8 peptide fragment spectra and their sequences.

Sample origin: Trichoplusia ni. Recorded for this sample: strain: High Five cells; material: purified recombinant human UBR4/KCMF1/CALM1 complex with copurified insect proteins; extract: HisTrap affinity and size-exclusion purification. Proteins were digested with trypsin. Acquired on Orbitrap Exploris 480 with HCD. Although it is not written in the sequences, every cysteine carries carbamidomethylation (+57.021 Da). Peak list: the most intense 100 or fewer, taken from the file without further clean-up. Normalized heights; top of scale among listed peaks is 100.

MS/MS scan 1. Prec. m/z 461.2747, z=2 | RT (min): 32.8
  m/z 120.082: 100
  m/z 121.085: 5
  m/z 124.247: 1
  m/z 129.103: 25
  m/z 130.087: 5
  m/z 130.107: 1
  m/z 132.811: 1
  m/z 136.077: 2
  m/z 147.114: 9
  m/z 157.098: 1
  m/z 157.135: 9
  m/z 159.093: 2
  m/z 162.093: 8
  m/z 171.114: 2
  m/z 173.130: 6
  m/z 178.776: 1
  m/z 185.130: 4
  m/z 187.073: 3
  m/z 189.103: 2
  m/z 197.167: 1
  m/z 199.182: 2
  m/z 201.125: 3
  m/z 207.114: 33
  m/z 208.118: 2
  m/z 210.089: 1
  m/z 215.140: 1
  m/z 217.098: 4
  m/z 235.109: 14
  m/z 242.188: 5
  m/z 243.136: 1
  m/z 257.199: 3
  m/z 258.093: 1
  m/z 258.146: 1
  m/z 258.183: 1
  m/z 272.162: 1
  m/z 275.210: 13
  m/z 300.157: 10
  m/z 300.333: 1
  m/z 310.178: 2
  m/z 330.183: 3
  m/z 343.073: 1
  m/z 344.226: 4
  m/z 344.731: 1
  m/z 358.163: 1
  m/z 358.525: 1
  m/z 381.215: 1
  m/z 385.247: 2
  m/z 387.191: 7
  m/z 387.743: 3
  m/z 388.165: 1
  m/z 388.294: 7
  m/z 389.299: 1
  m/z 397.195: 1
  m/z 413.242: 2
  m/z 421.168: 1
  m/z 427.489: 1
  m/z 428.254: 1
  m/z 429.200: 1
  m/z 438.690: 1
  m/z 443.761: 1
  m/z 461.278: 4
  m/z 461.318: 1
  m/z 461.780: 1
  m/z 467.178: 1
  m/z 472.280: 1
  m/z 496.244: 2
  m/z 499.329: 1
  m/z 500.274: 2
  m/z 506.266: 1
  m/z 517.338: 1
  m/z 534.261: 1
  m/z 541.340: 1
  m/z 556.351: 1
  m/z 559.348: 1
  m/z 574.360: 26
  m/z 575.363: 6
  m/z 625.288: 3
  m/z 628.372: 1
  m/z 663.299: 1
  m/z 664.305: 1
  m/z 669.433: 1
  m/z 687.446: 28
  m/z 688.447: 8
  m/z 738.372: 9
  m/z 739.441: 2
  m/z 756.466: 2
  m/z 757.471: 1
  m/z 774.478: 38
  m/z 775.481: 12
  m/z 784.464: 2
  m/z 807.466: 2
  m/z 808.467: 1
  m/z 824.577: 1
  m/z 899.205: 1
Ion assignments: 147.11 [y1]; 275.21 [y2]; 388.29 [y3]; 517.34 [y4]; 574.36 [y5]; 687.45 [y6]; 344.23 [y6++]; 774.48 [y7]; 387.74 [y7++]; 235.11 [b2]; 534.26 [b5]; 129.10 [y1-H2O]; 130.09 [y1-NH3]; 257.20 [y2-H2O]; 258.18 [y2-NH3]; 499.33 [y4-H2O]; 556.35 [y5-H2O]; 669.43 [y6-H2O]; 756.47 [y7-H2O]; 217.10 [b2-H2O]; 330.18 [b3-H2O]; 207.11 [a2]; 506.27 [a5]; 461.28 [parent++]; 171.11 [int LG]; 173.13 [int SL-CO]; 187.07 [int GE]; 201.13 [int SL]; 215.14 [int EI-CO]; 242.19 [int IK]; 243.14 [int EI]; 258.15 [int SLG]; 300.16 [int LGE]; 387.19 [int SLGE]; 413.24 [int LGEI]; 428.25 [int GEIK]; 120.08 [imm. F]; 121.09 [imm. F iso1]; 130.11 [y1-H2O iso1]; 208.12 [a2 iso1]; 344.73 [y6++ iso1]; 389.30 [y3 iso1]; 461.78 [parent++ iso1]; 575.36 [y5 iso1]; 688.45 [y6 iso1]; 757.47 [y7-H2O iso1]; 775.48 [y7 iso1]
Potential peptides:
- FSLGEIKK	0.99
Chemical formula: C43H72N10O12
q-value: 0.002
Stretches of unproven order: none

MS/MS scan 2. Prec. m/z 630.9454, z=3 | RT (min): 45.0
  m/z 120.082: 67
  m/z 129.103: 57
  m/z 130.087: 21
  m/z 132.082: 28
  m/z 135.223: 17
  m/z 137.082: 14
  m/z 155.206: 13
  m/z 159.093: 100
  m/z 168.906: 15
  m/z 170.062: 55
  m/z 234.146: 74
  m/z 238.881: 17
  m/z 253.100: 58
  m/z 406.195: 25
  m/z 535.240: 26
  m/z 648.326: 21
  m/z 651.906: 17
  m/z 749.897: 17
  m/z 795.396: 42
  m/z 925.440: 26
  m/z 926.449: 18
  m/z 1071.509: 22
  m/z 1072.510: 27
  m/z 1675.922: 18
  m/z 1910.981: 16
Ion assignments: 234.15 [y2]; 406.20 [y4]; 535.24 [y5]; 648.33 [y6]; 795.40 [y7]; 1071.51 [y9]; 129.10 [y1-H2O]; 130.09 [y1-NH3]; 120.08 [imm. F]; 159.09 [imm. W]; 1072.51 [y9 iso1]
Potential peptides:
- WM[Oxidation]EDNKFEFLEGDSK	0.90
Chemical formula: C84H119N19O29S
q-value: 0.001
Stretches of unproven order: W1-K6, F7-E8, G12-D13, S14-K15

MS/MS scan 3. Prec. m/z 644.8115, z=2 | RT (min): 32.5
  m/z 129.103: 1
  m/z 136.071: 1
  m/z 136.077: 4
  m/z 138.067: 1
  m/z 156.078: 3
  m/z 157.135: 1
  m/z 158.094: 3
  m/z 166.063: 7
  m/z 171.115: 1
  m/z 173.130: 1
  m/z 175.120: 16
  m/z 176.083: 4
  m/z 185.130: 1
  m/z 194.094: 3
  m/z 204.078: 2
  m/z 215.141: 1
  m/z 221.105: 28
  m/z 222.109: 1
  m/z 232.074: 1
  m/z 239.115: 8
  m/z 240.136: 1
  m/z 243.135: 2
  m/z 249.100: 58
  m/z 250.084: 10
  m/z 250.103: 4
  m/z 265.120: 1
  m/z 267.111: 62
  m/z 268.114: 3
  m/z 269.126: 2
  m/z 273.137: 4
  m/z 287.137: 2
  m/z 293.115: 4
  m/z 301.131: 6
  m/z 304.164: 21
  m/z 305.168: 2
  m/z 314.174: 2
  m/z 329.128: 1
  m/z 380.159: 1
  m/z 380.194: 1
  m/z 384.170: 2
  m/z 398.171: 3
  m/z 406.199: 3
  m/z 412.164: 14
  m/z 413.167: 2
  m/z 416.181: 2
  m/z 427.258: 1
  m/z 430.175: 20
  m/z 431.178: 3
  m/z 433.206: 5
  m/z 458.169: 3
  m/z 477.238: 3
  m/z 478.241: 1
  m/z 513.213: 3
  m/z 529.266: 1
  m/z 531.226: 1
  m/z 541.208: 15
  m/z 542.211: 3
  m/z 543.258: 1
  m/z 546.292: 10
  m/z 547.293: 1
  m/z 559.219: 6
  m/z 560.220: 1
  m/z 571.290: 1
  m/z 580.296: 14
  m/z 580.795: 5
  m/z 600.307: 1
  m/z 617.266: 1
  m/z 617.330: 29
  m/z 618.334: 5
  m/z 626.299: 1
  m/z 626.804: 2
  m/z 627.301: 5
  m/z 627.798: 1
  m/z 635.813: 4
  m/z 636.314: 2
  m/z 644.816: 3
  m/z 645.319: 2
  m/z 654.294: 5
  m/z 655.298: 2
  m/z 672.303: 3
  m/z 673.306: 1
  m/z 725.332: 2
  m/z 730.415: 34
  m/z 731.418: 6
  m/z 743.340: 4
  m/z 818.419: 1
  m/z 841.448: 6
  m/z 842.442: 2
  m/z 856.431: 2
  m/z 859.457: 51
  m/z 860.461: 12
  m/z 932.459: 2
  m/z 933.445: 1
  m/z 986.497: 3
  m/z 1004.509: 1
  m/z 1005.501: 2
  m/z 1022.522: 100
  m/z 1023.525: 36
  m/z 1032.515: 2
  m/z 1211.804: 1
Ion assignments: 175.12 [y1]; 304.16 [y2]; 433.21 [y3]; 546.29 [y4]; 617.33 [y5]; 730.42 [y6]; 859.46 [y7]; 1022.52 [y8]; 580.30 [y9++]; 267.11 [b2]; 430.18 [b3]; 559.22 [b4]; 672.30 [b5]; 743.34 [b6]; 856.43 [b7]; 158.09 [y1-NH3]; 287.14 [y2-NH3]; 416.18 [y3-NH3]; 529.27 [y4-NH3]; 600.31 [y5-NH3]; 841.45 [y7-H2O]; 1004.51 [y8-H2O]; 1005.50 [y8-NH3]; 571.29 [y9-H2O++]; 249.10 [b2-H2O]; 412.16 [b3-H2O]; 541.21 [b4-H2O]; 654.29 [b5-H2O]; 725.33 [b6-H2O]; 239.12 [a2]; 531.23 [a4]; 635.81 [parent-H2O++]; 644.82 [parent++]; 157.14 [int LA-CO]; 185.13 [int LA]; 215.14 [int EL-CO]; 243.14 [int EL]; 265.12 [int YE-CO]; 273.14 [int HY-CO]; 293.12 [int YE]; 301.13 [int HY]; 314.17 [int ELA]; 406.20 [int YEL]; 427.26 [int ELAI]; 477.24 [int YELA]; 543.26 [int HYEL]; 136.08 [imm. Y]; 250.10 [b2-H2O iso1]; 268.11 [b2 iso1]; 305.17 [y2 iso1]; 413.17 [b3-H2O iso1]; 431.18 [b3 iso1]; 478.24 [int YELA iso1]; 542.21 [b4-H2O iso1]; 547.29 [y4 iso1]; 560.22 [b4 iso1]; 580.80 [y9++ iso1]; 618.33 [y5 iso1]; 636.31 [parent-H2O++ iso1]; 645.32 [parent++ iso1]; 655.30 [b5-H2O iso1]; 673.31 [b5 iso1]; 731.42 [y6 iso1]; 860.46 [y7 iso1]; 1023.53 [y8 iso1]
Potential peptides:
- EHYELAIEER	0.99
Chemical formula: C56H85N15O20
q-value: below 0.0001
Stretches of unproven order: none

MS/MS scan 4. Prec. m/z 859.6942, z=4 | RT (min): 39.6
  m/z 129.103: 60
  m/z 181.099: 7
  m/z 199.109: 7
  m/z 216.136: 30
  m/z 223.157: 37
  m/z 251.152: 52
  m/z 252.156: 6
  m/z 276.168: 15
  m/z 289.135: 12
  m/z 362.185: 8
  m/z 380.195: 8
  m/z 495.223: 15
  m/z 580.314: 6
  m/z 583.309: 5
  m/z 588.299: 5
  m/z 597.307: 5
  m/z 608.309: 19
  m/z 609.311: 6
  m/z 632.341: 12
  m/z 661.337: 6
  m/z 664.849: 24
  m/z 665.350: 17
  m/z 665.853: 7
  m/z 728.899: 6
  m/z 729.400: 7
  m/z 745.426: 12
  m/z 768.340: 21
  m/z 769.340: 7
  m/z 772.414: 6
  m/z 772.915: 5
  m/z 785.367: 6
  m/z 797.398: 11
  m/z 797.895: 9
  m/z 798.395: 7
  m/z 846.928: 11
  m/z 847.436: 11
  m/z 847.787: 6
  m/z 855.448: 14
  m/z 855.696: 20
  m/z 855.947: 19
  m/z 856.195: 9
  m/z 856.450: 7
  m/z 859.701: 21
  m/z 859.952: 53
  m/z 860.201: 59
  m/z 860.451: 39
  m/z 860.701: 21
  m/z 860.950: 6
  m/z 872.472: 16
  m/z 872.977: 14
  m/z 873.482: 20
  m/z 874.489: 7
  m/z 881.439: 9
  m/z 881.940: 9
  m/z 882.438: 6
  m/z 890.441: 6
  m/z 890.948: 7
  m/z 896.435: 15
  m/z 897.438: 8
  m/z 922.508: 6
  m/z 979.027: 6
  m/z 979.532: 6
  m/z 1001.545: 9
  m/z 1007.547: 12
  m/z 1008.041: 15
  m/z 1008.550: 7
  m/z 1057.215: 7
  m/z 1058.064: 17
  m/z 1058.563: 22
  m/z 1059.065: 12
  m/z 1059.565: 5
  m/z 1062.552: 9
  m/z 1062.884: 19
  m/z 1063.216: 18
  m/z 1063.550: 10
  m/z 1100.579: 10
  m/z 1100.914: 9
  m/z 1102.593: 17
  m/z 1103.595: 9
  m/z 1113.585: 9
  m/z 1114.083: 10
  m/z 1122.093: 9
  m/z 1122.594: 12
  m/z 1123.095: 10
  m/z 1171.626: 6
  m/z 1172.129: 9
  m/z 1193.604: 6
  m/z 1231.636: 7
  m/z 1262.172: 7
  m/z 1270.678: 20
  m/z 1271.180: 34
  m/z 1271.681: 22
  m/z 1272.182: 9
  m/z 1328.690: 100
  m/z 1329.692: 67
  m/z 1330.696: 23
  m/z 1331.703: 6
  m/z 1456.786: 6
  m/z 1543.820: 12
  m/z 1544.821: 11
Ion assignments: 276.17 [y2]; 632.34 [y5]; 745.43 [y6]; 873.48 [y7]; 1001.55 [y8]; 1102.59 [y9]; 1231.64 [y10]; 1328.69 [y11]; 664.85 [y11++]; 1456.79 [y12]; 728.90 [y12++]; 1543.82 [y13]; 772.41 [y13++]; 872.47 [y15++]; 979.03 [y17++]; 1007.55 [y18++]; 1058.06 [y19++]; 1122.09 [y20++]; 1171.63 [y21++]; 1270.68 [y23++]; 1062.55 [y28+++]; 251.15 [b2]; 380.20 [b3]; 495.22 [b4]; 608.31 [b5]; 768.34 [b6]; 896.44 [b7]; 1193.60 [b10]; 597.31 [b10++]; 661.34 [b11++]; 797.40 [b14++]; 846.93 [b15++]; 890.44 [b16++]; 1113.59 [y20-NH3++]; 1262.17 [y23-NH3++]; 362.19 [b3-H2O]; 588.30 [b10-H2O++]; 881.44 [b16-H2O++]; 223.16 [a2]; 580.31 [a5]; 855.45 [parent-NH3++++]; 859.70 [parent++++]; 181.10 [int PT-H2O]; 199.11 [int PT]; 216.14 [int SK]; 289.14 [int CK]; 252.16 [b2 iso1]; 609.31 [b5 iso1]; 665.35 [y11++ iso1]; 665.85 [y11++ iso2]; 729.40 [y12++ iso1]; 769.34 [b6 iso1]; 772.92 [y13++ iso1]; 797.90 [b14++ iso1]; 798.40 [b14++ iso2]; 847.44 [b15++ iso1]; 855.70 [parent-NH3++++ iso1]; 855.95 [parent-NH3++++ iso2]; 856.20 [parent-NH3++++ iso3]; 859.95 [parent++++ iso1]; 860.20 [parent++++ iso2]; 860.45 [parent++++ iso3]; 872.98 [y15++ iso1]; 874.49 [y7 iso1]; 881.94 [b16-H2O++ iso1]; 882.44 [b16-H2O++ iso2]; 890.95 [b16++ iso1]; 897.44 [b7 iso1]; 979.53 [y17++ iso1]; 1008.04 [y18++ iso1]; 1008.55 [y18++ iso2]; 1058.56 [y19++ iso1]; 1059.07 [y19++ iso2]; 1059.57 [y19++ iso3]; 1062.88 [y28+++ iso1]; 1063.22 [y28+++ iso2]; 1063.55 [y28+++ iso3]; 1103.60 [y9 iso1]; 1114.08 [y20-NH3++ iso1]; 1122.59 [y20++ iso1]; 1123.10 [y20++ iso2]; 1172.13 [y21++ iso1]; 1271.18 [y23++ iso1]; 1271.68 [y23++ iso2]; 1272.18 [y23++ iso3]; 1329.69 [y11 iso1]; 1330.70 [y11 iso2]; 1331.70 [y11 iso3]; 1544.82 [y13 iso1]
Potential peptides:
- HLEDICKPTVQTGNVSISKPETQQLNLETR	0.99
Chemical formula: C145H243N43O51S
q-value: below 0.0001
Stretches of unproven order: H1-L2, P8-T9, N26-E28, T29-R30

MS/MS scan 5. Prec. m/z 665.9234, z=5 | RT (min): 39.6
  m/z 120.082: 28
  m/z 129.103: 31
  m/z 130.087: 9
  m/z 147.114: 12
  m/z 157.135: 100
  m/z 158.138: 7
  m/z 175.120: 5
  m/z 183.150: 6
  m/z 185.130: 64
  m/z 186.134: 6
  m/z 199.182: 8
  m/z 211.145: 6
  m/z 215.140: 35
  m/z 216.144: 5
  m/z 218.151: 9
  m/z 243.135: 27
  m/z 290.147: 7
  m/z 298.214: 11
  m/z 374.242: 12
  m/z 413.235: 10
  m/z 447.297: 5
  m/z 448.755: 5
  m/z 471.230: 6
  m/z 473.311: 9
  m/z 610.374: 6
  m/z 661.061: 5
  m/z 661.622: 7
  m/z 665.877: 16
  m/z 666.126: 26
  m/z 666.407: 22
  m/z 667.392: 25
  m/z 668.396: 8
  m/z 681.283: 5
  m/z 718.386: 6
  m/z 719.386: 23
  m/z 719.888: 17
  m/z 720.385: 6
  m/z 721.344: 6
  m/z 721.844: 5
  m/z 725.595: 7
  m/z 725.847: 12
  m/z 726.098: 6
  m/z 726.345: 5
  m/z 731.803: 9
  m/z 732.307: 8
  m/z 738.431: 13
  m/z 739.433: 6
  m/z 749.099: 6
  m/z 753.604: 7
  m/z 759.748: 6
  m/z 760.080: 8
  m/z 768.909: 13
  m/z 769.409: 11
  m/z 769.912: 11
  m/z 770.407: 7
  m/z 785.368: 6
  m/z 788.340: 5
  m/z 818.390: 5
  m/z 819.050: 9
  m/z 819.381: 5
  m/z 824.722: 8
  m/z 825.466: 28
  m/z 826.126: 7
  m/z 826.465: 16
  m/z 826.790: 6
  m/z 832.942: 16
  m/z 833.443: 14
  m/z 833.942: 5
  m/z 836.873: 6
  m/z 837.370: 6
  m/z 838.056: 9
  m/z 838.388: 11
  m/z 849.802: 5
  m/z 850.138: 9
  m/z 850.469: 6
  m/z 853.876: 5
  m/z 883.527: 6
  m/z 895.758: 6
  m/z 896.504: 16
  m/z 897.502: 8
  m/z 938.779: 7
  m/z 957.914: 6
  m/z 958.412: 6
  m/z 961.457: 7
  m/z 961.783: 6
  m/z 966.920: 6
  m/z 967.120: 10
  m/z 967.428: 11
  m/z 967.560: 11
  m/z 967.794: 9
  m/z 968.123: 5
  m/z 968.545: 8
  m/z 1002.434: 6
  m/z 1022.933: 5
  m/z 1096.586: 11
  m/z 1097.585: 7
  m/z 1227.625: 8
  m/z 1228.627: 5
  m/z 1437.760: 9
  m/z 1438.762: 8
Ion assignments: 147.11 [y1]; 218.15 [y2]; 374.24 [y4]; 473.31 [y5]; 610.37 [y6]; 738.43 [y8]; 825.47 [y9]; 413.24 [y9++]; 896.50 [y10]; 448.76 [y10++]; 1096.59 [y12]; 1227.63 [y13]; 1437.76 [y15]; 719.39 [y15++]; 967.12 [y29+++]; 185.13 [b2]; 298.21 [b3]; 129.10 [y1-H2O]; 130.09 [y1-NH3]; 157.14 [a2]; 183.15 [int PL-CO]; 211.15 [int PL]; 215.14 [int LE-CO]; 243.14 [int LE]; 471.23 [int PLME]; 158.14 [a2 iso1]; 186.13 [b2 iso1]; 216.14 [int LE-CO iso1]; 719.89 [y15++ iso1]; 720.39 [y15++ iso2]; 739.43 [y8 iso1]; 826.47 [y9 iso1]; 897.50 [y10 iso1]; 1097.59 [y12 iso1]; 1228.63 [y13 iso1]; 1438.76 [y15 iso1]
Potential peptides:
- ALLESGANVEDHNENGHTPLMEAASAGHVGVAK	0.99
Chemical formula: C139H221N43O50S
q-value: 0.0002
Stretches of unproven order: A1-L2, S5-T18, P19-L20, E22-A23, A26-G27, G30-V31

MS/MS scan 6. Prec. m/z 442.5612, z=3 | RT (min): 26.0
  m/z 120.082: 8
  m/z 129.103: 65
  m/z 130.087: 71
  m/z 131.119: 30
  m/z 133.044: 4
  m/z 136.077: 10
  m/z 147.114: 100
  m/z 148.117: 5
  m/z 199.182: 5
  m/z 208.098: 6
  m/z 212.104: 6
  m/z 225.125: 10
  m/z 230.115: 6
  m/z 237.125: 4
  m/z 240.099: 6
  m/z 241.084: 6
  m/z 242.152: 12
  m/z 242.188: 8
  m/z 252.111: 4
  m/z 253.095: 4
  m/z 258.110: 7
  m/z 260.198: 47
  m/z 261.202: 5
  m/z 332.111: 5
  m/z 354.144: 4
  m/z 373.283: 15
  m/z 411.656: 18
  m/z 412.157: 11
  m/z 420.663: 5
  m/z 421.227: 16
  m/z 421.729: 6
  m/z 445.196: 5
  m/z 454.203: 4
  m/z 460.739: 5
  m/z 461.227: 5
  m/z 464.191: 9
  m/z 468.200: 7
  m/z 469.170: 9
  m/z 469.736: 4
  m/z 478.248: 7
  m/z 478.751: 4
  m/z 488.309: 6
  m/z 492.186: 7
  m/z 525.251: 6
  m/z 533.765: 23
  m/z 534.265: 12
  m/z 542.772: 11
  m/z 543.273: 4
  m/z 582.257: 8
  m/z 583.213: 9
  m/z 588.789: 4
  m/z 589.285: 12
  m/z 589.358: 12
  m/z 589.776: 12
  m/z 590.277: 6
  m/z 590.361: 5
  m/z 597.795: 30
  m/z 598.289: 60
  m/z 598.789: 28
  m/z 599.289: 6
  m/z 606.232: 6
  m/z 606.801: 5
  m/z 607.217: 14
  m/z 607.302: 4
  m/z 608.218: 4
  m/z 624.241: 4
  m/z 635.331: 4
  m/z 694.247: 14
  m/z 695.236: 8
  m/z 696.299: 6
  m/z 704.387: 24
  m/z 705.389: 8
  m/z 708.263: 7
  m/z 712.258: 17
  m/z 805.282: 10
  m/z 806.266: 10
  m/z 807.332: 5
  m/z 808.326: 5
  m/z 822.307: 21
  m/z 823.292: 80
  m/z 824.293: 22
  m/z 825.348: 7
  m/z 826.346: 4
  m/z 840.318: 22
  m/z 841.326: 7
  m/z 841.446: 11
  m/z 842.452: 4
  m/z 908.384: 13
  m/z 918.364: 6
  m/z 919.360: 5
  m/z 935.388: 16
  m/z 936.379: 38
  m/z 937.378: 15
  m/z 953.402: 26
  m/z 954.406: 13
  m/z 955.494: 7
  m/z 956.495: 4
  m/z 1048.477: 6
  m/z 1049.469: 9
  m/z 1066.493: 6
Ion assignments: 147.11 [y1]; 260.20 [y2]; 373.28 [y3]; 488.31 [y4]; 589.36 [y5]; 704.39 [y6]; 841.45 [y7]; 421.23 [y7++]; 955.49 [y8]; 478.25 [y8++]; 542.77 [y9++]; 606.80 [y10++]; 242.15 [b2]; 953.40 [b8]; 1066.49 [b9]; 129.10 [y1-H2O]; 130.09 [y1-NH3]; 242.19 [y2-H2O]; 469.74 [y8-NH3++]; 533.77 [y9-H2O++]; 597.80 [y10-H2O++]; 598.29 [y10-NH3++]; 225.13 [b2-NH3]; 935.39 [b8-H2O]; 936.38 [b8-NH3]; 468.20 [b8-H2O++]; 1048.48 [b9-H2O]; 1049.47 [b9-NH3]; 230.12 [int QE-CO]; 240.10 [int QE-H2O]; 252.11 [int NH]; 253.10 [int HD]; 258.11 [int QE]; 332.11 [int DTD]; 354.14 [int HDT]; 445.20 [int DTDI]; 469.17 [int HDTD]; 148.12 [y1 iso1]; 261.20 [y2 iso1]; 421.73 [y7++ iso1]; 478.75 [y8++ iso1]; 534.27 [y9-H2O++ iso1]; 543.27 [y9++ iso1]; 590.36 [y5 iso1]; 598.79 [y10-NH3++ iso1]; 599.29 [y10-NH3++ iso2]; 607.30 [y10++ iso1]; 705.39 [y6 iso1]; 842.45 [y7 iso1]; 937.38 [b8-NH3 iso1]; 954.41 [b8 iso1]; 956.50 [y8 iso1]
Potential peptides:
- IQENHDTDILK	0.99
Chemical formula: C56H92N16O21
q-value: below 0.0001
Stretches of unproven order: none

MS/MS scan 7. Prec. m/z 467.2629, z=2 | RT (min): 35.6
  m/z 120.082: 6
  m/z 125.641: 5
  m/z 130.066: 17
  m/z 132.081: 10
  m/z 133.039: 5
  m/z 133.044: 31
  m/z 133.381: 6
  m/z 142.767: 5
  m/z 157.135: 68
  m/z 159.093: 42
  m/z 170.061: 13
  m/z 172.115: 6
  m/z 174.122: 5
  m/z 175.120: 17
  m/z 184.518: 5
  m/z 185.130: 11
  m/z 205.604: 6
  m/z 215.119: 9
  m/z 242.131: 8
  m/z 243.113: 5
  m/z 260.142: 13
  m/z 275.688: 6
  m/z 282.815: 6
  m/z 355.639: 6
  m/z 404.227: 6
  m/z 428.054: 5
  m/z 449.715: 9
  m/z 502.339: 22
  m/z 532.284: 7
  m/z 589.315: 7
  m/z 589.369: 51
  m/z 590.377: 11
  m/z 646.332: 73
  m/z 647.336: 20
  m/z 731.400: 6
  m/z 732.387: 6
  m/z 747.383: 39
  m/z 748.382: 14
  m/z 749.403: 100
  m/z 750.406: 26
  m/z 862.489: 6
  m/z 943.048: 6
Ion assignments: 175.12 [y1]; 502.34 [y4]; 589.37 [y5]; 749.40 [y6]; 862.49 [y7]; 185.13 [b2]; 646.33 [b6]; 157.14 [a2]; 133.04 [imm. C(cam)]; 590.38 [y5 iso1]; 647.34 [b6 iso1]; 750.41 [y6 iso1]
Potential peptides:
- ALCSTLLR	0.99
Chemical formula: C39H72N12O12S
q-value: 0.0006
Stretches of unproven order: T5-L6

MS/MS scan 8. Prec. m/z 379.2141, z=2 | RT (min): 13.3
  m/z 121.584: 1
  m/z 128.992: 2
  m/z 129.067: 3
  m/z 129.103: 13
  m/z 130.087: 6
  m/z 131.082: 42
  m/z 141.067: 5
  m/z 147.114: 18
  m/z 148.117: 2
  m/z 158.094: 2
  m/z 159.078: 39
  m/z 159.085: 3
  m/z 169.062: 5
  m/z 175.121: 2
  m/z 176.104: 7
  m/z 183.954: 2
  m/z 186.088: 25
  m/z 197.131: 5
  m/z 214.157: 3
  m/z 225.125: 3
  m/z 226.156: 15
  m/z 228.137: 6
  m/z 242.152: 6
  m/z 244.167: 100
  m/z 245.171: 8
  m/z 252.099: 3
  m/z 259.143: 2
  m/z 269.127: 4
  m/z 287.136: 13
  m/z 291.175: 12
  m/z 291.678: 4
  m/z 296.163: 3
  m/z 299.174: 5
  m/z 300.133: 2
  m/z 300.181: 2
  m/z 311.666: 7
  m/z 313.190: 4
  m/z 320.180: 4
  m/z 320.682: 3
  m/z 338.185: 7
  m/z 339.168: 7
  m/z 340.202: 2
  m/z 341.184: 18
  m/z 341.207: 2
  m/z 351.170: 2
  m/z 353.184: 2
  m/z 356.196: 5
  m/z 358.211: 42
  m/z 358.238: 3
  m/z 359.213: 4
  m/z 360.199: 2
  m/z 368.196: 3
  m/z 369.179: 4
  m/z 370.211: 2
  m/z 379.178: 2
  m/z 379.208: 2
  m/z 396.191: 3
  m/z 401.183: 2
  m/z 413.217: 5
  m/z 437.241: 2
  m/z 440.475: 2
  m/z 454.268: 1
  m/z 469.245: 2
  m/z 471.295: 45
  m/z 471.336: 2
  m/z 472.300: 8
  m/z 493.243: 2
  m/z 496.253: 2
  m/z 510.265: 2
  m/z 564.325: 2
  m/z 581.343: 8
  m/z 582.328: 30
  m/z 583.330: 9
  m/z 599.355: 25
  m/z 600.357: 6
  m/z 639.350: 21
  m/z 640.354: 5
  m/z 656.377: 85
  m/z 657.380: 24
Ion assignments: 147.11 [y1]; 244.17 [y2]; 358.21 [y3]; 471.30 [y4]; 599.36 [y5]; 656.38 [y6]; 159.08 [b2]; 287.14 [b3]; 129.10 [y1-H2O]; 130.09 [y1-NH3]; 226.16 [y2-H2O]; 340.20 [y3-H2O]; 341.18 [y3-NH3]; 454.27 [y4-NH3]; 582.33 [y5-NH3]; 639.35 [y6-NH3]; 320.18 [y6-NH3++]; 141.07 [b2-H2O]; 269.13 [b3-H2O]; 496.25 [b5-H2O]; 131.08 [a2]; 259.14 [a3]; 370.21 [parent-H2O++]; 158.09 [int GQ-CO]; 186.09 [int GQ]; 214.16 [int QI-CO]; 228.14 [int IN]; 242.15 [int QI]; 299.17 [int GQI]; 356.20 [int QIN]; 413.22 [int GQIN]; 148.12 [y1 iso1]; 245.17 [y2 iso1]; 300.18 [int GQI iso1]; 320.68 [y6-NH3++ iso1]; 359.21 [y3 iso1]; 472.30 [y4 iso1]; 583.33 [y5-NH3 iso1]; 600.36 [y5 iso1]; 640.35 [y6-NH3 iso1]; 657.38 [y6 iso1]
Potential peptides:
- TGQINPK	0.99
Chemical formula: C32H56N10O11
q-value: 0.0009
Stretches of unproven order: none